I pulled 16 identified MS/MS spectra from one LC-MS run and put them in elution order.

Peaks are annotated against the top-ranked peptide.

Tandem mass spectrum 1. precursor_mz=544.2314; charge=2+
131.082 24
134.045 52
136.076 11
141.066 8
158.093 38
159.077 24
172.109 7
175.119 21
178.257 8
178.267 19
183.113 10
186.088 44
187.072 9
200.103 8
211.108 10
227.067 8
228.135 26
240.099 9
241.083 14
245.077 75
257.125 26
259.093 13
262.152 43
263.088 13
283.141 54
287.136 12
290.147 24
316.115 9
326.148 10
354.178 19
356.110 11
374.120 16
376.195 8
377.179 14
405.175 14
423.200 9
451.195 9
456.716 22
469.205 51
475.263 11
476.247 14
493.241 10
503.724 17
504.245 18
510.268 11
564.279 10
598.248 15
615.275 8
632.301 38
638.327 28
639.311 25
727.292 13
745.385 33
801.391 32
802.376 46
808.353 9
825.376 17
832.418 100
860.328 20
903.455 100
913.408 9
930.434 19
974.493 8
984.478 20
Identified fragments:
- y(1)+, 134.045
- b(2)-NH3+, 211.108
- b(2)+, 228.135
- y(2)-H2O+, 245.077
- y(2)+, 263.088
- y(3)-H2O+, 374.120
- b(5)-NH3+, 493.241
- b(5)+, 510.268
- b(6)-NH3+, 564.279
- b(8)-NH3+, 808.353
- b(8)+, 825.376
- y(8)+, 860.328
Candidate sequences:
1. LNPGQADEED (highly likely)
Backbone bonds with an ion: 4 of 9
Likely also present: NAASLQVDDR (2+), giving y(1)+ 175.119, b(2)+ 186.088, b(3)+ 257.125, y(2)+ 290.147, y(3)+ 405.175, y(4)+ 504.245, y(5)+ 632.301, y(6)+ 745.385, y(7)+ 832.418, y(8)+ 903.455, y(9)+ 974.493

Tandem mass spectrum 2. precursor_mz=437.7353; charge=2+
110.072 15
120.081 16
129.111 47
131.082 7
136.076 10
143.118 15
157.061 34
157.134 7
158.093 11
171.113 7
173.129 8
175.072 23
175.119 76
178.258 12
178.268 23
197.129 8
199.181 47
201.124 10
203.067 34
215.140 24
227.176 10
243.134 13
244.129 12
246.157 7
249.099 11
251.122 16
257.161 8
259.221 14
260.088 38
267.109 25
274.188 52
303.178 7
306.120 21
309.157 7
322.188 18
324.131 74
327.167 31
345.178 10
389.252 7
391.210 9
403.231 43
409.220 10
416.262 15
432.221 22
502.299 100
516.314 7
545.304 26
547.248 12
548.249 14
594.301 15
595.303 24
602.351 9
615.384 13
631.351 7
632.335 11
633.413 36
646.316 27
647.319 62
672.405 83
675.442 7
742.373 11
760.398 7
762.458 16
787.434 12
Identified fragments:
- y(1)-NH3+, 158.093
- a(2)+, 175.072
- y(1)+, 175.119
- b(2)+, 203.067
- y(2)-NH3+, 257.161
- b(3)+, 260.088
- y(2)+, 274.188
- y(3)+, 403.231
- y(4)+, 502.299
- y(5)+, 615.384
- y(6)+, 672.405
- y(7)+, 787.434
Candidate sequences:
1. SDGLVEVR (almost certain)
Backbone bonds with an ion: 7 of 7

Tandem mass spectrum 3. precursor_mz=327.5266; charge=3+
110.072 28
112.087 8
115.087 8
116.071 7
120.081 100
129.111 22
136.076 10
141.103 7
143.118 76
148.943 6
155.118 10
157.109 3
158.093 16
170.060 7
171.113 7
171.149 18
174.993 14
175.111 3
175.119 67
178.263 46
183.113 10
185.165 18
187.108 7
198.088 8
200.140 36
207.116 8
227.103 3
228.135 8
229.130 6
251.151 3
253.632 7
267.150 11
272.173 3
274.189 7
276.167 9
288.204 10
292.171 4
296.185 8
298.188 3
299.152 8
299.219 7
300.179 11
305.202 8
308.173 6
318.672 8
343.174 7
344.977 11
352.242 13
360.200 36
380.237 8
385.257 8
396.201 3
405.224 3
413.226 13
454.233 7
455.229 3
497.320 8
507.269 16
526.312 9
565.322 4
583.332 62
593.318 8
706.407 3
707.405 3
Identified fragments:
- imm(H), 110.072
- imm(R-NH3), 112.087
- a(2)+, 143.118
- y(1)-H2O+, 157.109
- y(1)-NH3+, 158.093
- b(2)+, 171.113
- y(1)+, 175.119
- y(3)++, 207.116
- y(2)+, 276.167
- y(5)++, 292.171
- internal-GLH, 308.173
- y(3)-NH3+, 396.201
- y(3)+, 413.226
- y(4)+, 526.312
- y(5)-H2O+, 565.322
- y(5)+, 583.332
Candidate sequences:
1. GINIGLHTR (almost certain)
Backbone bonds with an ion: 6 of 8

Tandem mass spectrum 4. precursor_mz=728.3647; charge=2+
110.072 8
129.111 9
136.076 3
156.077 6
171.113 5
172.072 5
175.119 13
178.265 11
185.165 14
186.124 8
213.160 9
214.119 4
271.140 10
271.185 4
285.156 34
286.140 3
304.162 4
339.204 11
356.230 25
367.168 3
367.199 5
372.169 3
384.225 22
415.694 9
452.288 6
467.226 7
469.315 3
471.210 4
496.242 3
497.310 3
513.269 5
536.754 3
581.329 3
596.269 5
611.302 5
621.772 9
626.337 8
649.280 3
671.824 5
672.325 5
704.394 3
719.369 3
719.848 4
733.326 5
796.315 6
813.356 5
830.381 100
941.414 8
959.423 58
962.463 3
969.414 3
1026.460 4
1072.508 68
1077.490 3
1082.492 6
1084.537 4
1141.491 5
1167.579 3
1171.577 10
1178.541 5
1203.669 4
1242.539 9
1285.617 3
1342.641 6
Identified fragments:
- imm(H), 110.072
- imm(Y), 136.076
- b(2)+, 171.113
- internal-GN, 172.072
- y(1)+, 175.119
- internal-VI-CO, 185.165
- internal-NV-CO, 186.124
- internal-VI, 213.160
- internal-NV, 214.119
- internal-GNV, 271.140
- b(3)+, 285.156
- y(2)+, 304.162
- a(4)+, 356.230
- b(4)-NH3+, 367.199
- b(4)+, 384.225
- y(6)++, 415.694
- y(3)+, 467.226
- a(5)+, 469.315
- y(7)-H2O++, 471.210
- b(5)+, 497.310
- y(8)++, 536.754
- y(4)+, 596.269
- y(11)++, 671.824
- y(11)++ isotope, 672.325
- p-NH3++, 719.848
- y(5)+, 733.326
- y(6)-NH3+, 813.356
- y(6)+, 830.381
- y(7)-H2O+, 941.414
- y(7)+, 959.423
- y(8)+, 1072.508
- y(9)+, 1171.577
- y(10)+, 1285.617
- y(11)+, 1342.641
Candidate sequences:
1. IGNVIEPHEYER (almost certain)
Backbone bonds with an ion: 11 of 11

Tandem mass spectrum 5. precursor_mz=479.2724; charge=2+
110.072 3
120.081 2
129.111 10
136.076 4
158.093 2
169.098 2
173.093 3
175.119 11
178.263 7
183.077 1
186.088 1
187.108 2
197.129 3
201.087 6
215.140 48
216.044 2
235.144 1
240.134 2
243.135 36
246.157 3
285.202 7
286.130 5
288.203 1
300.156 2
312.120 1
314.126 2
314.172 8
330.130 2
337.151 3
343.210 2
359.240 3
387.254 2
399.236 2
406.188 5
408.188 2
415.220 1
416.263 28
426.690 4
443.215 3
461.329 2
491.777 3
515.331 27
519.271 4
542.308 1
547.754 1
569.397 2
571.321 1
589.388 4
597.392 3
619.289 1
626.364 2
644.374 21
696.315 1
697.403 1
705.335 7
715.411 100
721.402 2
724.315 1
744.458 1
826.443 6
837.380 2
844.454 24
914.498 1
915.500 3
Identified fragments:
- y(1)-NH3+, 158.093
- internal-EA-CO, 173.093
- y(1)+, 175.119
- internal-EA-H2O, 183.077
- internal-EA, 201.087
- a(2)+, 215.140
- b(2)+, 243.135
- y(2)+, 246.157
- internal-AEV, 300.156
- internal-EAE-H2O, 312.120
- b(3)+, 314.172
- internal-EAE, 330.130
- y(3)+, 359.240
- y(4)-NH3+, 399.236
- a(4)+, 415.220
- y(4)+, 416.263
- b(4)+, 443.215
- y(5)+, 515.331
- y(6)-H2O+, 626.364
- y(6)+, 644.374
- y(7)-H2O+, 697.403
- y(7)+, 715.411
- y(8)-H2O+, 826.443
- y(8)+, 844.454
Candidate sequences:
1. LEAEVGLAR (almost certain)
Backbone bonds with an ion: 8 of 8

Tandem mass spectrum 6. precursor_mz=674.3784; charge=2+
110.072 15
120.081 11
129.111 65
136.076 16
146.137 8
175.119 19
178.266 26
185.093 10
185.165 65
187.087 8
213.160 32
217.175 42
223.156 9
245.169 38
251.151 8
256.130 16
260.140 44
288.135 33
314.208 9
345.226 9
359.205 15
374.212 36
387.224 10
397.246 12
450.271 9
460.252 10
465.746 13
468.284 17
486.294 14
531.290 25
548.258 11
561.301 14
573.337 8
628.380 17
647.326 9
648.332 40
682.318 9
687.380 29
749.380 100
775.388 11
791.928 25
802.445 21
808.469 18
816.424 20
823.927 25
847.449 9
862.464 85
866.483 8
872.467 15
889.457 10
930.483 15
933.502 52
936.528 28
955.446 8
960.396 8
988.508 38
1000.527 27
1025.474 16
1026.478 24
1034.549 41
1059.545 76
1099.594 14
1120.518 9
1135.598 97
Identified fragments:
- y(1)+, 175.119
- a(2)+, 185.165
- b(2)+, 213.160
- b(3)+, 314.208
- y(3)+, 359.205
- internal-ITTA, 387.224
- b(4)-H2O+, 397.246
- y(4)+, 460.252
- b(5)-H2O+, 468.284
- b(5)+, 486.294
- y(5)+, 561.301
- y(6)+, 648.332
- y(7)+, 749.380
- y(8)+, 862.464
- y(9)+, 933.502
- y(10)+, 1034.549
- y(11)+, 1135.598
Candidate sequences:
1. VITTAITSTTPSR (almost certain)
Backbone bonds with an ion: 10 of 12
Likely also present: TWAGETQSTPLR (2+), giving b(2)+ 288.135, y(5)+ 573.337, y(7)+ 802.445, y(9)+ 988.508, y(10)+ 1059.545

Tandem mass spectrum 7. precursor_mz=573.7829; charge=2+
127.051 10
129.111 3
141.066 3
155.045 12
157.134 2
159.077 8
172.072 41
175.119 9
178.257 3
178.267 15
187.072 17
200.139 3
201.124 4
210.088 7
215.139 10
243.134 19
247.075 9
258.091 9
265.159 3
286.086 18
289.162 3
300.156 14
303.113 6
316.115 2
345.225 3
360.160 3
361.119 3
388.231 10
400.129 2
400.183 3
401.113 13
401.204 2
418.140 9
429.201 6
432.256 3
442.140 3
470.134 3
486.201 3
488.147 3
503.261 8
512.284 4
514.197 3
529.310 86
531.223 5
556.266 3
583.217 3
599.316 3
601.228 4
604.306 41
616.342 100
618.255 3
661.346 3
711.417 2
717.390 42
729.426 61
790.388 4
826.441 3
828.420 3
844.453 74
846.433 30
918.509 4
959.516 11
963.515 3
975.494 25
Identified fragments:
- b(2)-NH3+, 155.045
- b(2)+, 172.072
- y(1)+, 175.119
- internal-LS, 201.124
- internal-MD, 247.075
- y(5)++, 265.159
- b(3)-NH3+, 286.086
- b(3)+, 303.113
- y(3)+, 345.225
- internal-MDL, 360.160
- internal-NMD, 361.119
- b(4)-H2O+, 400.129
- b(4)-NH3+, 401.113
- b(4)+, 418.140
- y(4)+, 432.256
- y(5)-NH3+, 512.284
- b(5)-NH3+, 514.197
- y(5)+, 529.310
- b(5)+, 531.223
- y(6)-NH3+, 599.316
- b(6)-NH3+, 601.228
- y(6)+, 616.342
- b(6)+, 618.255
- y(7)-H2O+, 711.417
- y(7)+, 729.426
- y(8)-H2O+, 826.441
- y(8)+, 844.453
- y(9)+, 975.494
Candidate sequences:
1. GNMDLSPSGIR (almost certain)
Backbone bonds with an ion: 8 of 10

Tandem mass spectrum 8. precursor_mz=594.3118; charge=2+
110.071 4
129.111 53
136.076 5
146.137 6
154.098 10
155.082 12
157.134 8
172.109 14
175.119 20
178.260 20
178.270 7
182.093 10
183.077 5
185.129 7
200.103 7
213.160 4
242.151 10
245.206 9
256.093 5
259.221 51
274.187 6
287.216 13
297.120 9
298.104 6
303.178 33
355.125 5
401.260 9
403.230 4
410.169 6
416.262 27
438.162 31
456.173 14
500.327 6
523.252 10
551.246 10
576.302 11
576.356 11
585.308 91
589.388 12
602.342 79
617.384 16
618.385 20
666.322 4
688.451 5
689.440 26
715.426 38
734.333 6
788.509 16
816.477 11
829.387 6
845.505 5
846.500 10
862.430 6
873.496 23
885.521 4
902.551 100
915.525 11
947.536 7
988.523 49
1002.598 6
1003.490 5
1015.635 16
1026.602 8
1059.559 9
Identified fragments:
- a(2)+, 172.109
- y(1)+, 175.119
- b(2)-H2O+, 182.093
- b(2)-NH3+, 183.077
- b(2)+, 200.103
- internal-LGA, 242.151
- b(3)-H2O+, 297.120
- b(3)-NH3+, 298.104
- y(3)+, 303.178
- b(4)-NH3+, 355.125
- y(4)+, 416.262
- b(5)-NH3+, 456.173
- p-H2O++, 585.308
- y(5)+, 602.342
- y(6)+, 715.426
- y(7)+, 816.477
- y(8)+, 873.496
- y(9)+, 988.523
- y(10)+, 1059.559
Candidate sequences:
1. QADGTIWLGAR (almost certain)
Backbone bonds with an ion: 9 of 10

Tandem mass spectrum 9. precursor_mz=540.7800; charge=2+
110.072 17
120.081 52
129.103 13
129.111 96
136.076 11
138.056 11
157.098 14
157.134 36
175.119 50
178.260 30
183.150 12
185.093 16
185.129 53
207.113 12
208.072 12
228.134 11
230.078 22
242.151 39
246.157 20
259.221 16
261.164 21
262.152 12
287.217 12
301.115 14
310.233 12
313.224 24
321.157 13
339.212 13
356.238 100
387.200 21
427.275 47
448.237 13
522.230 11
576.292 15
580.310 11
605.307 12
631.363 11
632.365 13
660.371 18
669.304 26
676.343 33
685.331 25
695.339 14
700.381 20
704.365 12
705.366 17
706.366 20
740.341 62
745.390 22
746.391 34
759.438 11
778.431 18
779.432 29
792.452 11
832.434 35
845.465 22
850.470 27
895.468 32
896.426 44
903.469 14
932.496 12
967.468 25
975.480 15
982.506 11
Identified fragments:
- imm(F), 120.081
- a(2)+, 157.134
- y(1)+, 175.119
- b(2)+, 185.129
- internal-AGV, 228.134
- b(3)+, 242.151
- y(2)+, 246.157
- y(4)+, 522.230
- y(5)-CH4SO+, 605.307
- y(5)+, 669.304
- y(6)-CH4SO+, 676.343
- y(6)+, 740.341
- y(8)-CH4SO+, 832.434
- y(8)+, 896.426
- y(9)-CH4SO+, 903.469
- y(9)+, 967.468
Candidate sequences:
1. IAGVAFEM[Oxidation]AR (almost certain)
Backbone bonds with an ion: 8 of 9

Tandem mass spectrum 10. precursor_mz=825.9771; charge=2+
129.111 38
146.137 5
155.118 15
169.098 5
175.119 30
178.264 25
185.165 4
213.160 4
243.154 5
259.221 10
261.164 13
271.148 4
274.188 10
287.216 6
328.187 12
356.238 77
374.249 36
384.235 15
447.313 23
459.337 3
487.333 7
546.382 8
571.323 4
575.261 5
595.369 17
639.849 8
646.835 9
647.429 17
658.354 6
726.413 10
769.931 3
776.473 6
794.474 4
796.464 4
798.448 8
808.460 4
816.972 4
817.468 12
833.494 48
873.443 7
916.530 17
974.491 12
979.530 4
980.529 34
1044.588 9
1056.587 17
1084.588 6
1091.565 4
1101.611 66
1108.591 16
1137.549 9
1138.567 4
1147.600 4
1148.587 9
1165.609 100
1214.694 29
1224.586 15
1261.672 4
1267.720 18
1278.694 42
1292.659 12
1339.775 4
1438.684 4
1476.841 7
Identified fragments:
- y(1)+, 175.119
- b(4)+, 384.235
- y(5)+, 595.369
- p-H2O++, 816.972
- p-NH3++, 817.468
- b(10)+, 1056.587
- y(11)+, 1267.720
- b(13)+, 1339.775
- b(14)+, 1476.841
Candidate sequences:
1. AVGRPIFLSDLAVHR (highly likely)
Backbone bonds with an ion: 4 of 14

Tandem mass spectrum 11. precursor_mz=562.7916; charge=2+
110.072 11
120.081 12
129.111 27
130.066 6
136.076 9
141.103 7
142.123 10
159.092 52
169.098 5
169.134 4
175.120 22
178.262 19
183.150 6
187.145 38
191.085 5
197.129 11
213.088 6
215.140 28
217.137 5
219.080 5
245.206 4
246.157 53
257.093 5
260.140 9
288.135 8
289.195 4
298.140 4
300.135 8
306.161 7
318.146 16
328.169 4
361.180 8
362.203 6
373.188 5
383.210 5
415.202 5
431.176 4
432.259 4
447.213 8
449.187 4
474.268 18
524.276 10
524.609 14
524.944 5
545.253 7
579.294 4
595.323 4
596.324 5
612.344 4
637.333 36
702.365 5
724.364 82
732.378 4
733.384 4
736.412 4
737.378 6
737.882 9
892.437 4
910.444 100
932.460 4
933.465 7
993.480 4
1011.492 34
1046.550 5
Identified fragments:
- imm(Y), 136.076
- imm(W), 159.092
- y(1)+, 175.120
- a(2)+, 187.145
- b(2)-H2O+, 197.129
- b(2)+, 215.140
- y(2)+, 246.157
- internal-TW-CO, 260.140
- internal-TW, 288.135
- y(3)+, 361.180
- b(3)-H2O+, 383.210
- y(7)-NH3++, 447.213
- y(4)+, 474.268
- y(5)+, 637.333
- y(6)+, 724.364
- y(7)-H2O+, 892.437
- y(7)+, 910.444
- b(8)-H2O+, 932.460
- y(8)-H2O+, 993.480
- y(8)+, 1011.492
Candidate sequences:
1. ITWSYIDAR (almost certain)
Backbone bonds with an ion: 8 of 8

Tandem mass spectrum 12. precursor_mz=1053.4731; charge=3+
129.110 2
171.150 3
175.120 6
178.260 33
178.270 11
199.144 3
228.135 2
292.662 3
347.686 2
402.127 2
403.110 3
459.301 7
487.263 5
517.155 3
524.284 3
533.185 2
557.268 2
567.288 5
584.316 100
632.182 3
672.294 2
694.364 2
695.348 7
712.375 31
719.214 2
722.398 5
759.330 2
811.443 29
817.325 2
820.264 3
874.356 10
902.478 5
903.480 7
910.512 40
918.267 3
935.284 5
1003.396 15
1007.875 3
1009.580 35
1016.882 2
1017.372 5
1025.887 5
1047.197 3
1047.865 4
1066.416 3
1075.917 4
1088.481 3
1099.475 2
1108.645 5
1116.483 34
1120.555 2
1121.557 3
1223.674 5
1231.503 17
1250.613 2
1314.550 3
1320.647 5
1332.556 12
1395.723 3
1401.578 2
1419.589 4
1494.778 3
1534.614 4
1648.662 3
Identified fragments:
- internal-VV-CO, 171.150
- y(1)+, 175.120
- internal-VV, 199.144
- internal-VQ, 228.135
- y(5)++, 292.662
- y(6)-H2O++, 347.686
- internal-DNDG, 402.127
- internal-DGDD, 403.110
- y(4)+, 487.263
- b(5)+, 557.268
- y(5)-NH3+, 567.288
- y(5)+, 584.316
- b(6)+, 672.294
- y(6)-H2O+, 694.364
- y(6)-NH3+, 695.348
- y(6)+, 712.375
- b(7)+, 759.330
- y(7)+, 811.443
- b(8)+, 874.356
- y(8)+, 910.512
- b(9)+, 1003.396
- y(9)+, 1009.580
- b(19)-H2O++, 1016.882
- b(19)-NH3++, 1017.372
- b(19)++, 1025.887
- b(20)-H2O++, 1066.416
- a(10)+, 1088.481
- y(10)+, 1108.645
- b(10)+, 1116.483
- y(11)+, 1223.674
- b(11)+, 1231.503
- b(12)-H2O+, 1314.550
- b(12)+, 1332.556
- y(13)+, 1395.723
- b(13)-H2O+, 1401.578
- b(13)+, 1419.589
- b(14)+, 1534.614
- b(15)+, 1648.662
Candidate sequences:
1. DAVDRDSDEIDTSDNDGDDVVVVQPPQSR (almost certain)
Backbone bonds with an ion: 21 of 28

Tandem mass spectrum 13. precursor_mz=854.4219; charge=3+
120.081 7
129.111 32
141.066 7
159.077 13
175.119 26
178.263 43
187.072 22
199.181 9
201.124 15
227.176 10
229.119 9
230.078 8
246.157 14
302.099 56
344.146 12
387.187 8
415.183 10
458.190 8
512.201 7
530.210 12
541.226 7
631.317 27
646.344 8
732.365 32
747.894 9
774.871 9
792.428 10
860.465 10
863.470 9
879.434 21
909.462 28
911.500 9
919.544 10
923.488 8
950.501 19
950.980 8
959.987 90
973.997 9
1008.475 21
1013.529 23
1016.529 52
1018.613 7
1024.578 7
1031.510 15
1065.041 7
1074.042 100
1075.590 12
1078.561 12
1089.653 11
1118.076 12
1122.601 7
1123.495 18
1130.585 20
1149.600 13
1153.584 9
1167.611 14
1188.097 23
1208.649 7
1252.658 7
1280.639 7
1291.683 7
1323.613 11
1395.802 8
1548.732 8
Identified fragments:
- imm(F), 120.081
- a(2)+, 159.077
- y(1)+, 175.119
- b(2)+, 187.072
- internal-SL, 201.124
- internal-DL, 229.119
- y(2)+, 246.157
- b(3)+, 302.099
- internal-DLD, 344.146
- a(4)+, 387.187
- b(4)+, 415.183
- b(5)-H2O+, 512.201
- b(5)+, 530.210
- y(6)+, 631.317
- y(7)+, 732.365
- y(14)++, 774.871
- y(8)+, 879.434
- y(16)++, 909.462
- y(17)-H2O++, 950.980
- y(17)++, 959.987
- y(9)+, 1008.475
- b(9)+, 1013.529
- y(18)++, 1016.529
- y(19)-H2O++, 1065.041
- y(19)++, 1074.042
- y(10)+, 1123.495
- y(20)++, 1130.585
- y(21)++, 1188.097
- y(12)+, 1323.613
- y(14)+, 1548.732
Candidate sequences:
1. GEDLDITLRPQSLDEFTGQAEAR (almost certain)
Backbone bonds with an ion: 15 of 22

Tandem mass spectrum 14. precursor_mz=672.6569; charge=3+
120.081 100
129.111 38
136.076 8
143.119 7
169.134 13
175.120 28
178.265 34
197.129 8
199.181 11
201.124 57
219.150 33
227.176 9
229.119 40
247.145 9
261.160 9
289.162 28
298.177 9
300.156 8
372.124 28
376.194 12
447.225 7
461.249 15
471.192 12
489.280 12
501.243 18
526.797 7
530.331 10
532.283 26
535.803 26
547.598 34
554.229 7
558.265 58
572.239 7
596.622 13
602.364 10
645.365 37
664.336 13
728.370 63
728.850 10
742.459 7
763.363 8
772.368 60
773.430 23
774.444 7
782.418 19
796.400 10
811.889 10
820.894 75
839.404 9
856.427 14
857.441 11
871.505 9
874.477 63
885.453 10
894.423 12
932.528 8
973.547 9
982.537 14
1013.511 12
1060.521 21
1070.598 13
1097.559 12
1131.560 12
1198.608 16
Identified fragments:
- imm(F), 120.081
- y(1)+, 175.120
- a(2)+, 201.124
- b(2)+, 229.119
- y(4)+, 530.331
- y(14)+++, 547.598
- y(15)+++, 596.622
- y(5)+, 645.365
- y(11)++, 664.336
- y(12)++, 728.850
- y(13)-H2O++, 763.363
- y(13)++, 772.368
- y(6)+, 782.418
- y(14)-H2O++, 811.889
- y(14)++, 820.894
- y(15)++, 894.423
- y(8)+, 982.537
- y(9)+, 1097.559
- y(10)+, 1198.608
Candidate sequences:
1. DLFPSEETDSLHDIIER (almost certain)
Backbone bonds with an ion: 12 of 16

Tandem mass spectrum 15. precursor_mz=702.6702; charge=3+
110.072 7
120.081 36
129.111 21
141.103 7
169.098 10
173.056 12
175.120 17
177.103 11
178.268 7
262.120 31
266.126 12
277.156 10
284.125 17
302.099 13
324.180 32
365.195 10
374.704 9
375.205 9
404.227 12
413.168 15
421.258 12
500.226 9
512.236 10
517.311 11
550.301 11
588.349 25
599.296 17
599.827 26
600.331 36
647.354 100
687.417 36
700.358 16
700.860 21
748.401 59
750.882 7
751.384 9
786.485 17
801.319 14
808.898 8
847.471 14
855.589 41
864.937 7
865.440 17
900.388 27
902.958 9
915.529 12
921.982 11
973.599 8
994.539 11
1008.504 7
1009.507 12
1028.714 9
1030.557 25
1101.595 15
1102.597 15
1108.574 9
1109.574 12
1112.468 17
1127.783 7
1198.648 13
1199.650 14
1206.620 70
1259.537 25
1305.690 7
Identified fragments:
- imm(H), 110.072
- imm(F), 120.081
- b(2)+, 173.056
- y(1)+, 175.120
- internal-GAH, 266.126
- b(3)+, 302.099
- y(5)++, 324.180
- internal-GAHV, 365.195
- y(6)++, 374.704
- y(3)-NH3+, 404.227
- y(3)+, 421.258
- y(4)+, 550.301
- y(5)+, 647.354
- y(6)+, 748.401
- b(8)+, 801.319
- y(7)+, 847.471
- b(9)+, 900.388
- y(16)++, 902.958
- y(8)+, 994.539
- y(9)+, 1109.574
- b(11)+, 1112.468
- y(10)+, 1206.620
- b(12)+, 1259.537
- y(11)+, 1305.690
Candidate sequences:
1. DGESFGAHVPDFVTPEFVR (almost certain)
Backbone bonds with an ion: 12 of 18

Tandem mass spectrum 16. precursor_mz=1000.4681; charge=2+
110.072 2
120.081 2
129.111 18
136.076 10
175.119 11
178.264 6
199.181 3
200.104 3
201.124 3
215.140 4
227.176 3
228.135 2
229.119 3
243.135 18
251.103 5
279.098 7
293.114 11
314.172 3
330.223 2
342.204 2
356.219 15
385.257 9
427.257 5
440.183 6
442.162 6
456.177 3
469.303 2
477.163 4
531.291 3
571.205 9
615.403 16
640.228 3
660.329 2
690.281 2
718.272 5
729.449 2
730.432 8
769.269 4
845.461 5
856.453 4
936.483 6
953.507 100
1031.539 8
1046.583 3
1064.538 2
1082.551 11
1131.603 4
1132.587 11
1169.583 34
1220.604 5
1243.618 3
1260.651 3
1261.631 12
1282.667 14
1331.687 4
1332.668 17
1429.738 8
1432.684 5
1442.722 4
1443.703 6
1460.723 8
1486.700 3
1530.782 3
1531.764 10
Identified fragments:
- imm(F), 120.081
- imm(Y), 136.076
- y(1)+, 175.119
- internal-LS, 201.124
- internal-QV, 228.135
- internal-VE, 229.119
- a(2)+, 251.103
- b(2)+, 279.098
- internal-YE, 293.114
- internal-YEF, 440.183
- b(3)+, 442.162
- internal-YYE, 456.177
- y(4)+, 531.291
- b(4)+, 571.205
- y(5)+, 660.329
- a(5)+, 690.281
- b(5)+, 718.272
- y(7)+, 856.453
- y(8)-NH3+, 936.483
- y(8)+, 953.507
- y(9)-H2O+, 1064.538
- y(9)+, 1082.551
- y(10)+, 1169.583
- y(11)+, 1282.667
- y(12)+, 1429.738
Candidate sequences:
1. DYYEFLSEPPVEQVER (almost certain)
Backbone bonds with an ion: 11 of 15

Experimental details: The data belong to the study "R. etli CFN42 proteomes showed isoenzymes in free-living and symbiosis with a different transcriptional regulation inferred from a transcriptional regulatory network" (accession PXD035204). Organism: Rhizobium etli CFN 42. Recorded for this sample: strain: CFN42; material: free-living cells; setting: free-living culture; time: 6 h growth; medium: minimal medium with ammonium chloride and succinate. Proteins were cut into peptides with trypsin. Precursors were fragmented using HCD; instrument: LTQ.